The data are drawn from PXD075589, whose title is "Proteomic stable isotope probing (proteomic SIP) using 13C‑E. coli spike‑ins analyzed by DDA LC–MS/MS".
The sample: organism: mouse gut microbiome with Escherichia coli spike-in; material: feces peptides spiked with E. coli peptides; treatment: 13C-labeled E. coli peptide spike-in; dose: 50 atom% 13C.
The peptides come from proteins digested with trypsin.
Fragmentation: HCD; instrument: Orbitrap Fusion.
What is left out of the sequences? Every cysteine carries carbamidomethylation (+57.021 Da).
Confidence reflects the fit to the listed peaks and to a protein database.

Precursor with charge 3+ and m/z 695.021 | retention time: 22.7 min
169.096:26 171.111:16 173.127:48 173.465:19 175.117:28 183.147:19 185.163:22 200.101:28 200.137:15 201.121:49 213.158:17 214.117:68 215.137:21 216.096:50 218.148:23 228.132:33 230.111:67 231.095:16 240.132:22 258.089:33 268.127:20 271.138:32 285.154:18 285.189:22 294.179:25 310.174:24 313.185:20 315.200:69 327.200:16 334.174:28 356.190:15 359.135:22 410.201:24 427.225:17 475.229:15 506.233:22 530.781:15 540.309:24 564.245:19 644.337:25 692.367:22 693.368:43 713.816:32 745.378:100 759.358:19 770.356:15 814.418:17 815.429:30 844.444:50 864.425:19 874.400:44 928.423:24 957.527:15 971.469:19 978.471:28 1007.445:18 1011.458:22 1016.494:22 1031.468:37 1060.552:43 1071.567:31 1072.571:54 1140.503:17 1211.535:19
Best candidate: KVQAAQFVAEHGDQVCPAK
ID confidence: very strong
Monoisotopic mass: 2082.0317 Da
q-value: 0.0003
Interpreted peaks:
200.137  y2-H2O
201.121  y2-NH3
218.148  y2
271.138  QAA internal
315.200  y3
475.229  y4
506.233  y9²⁺
874.400  y8
1011.458  y9
1072.571  b10
1140.503  y10
1211.535  y11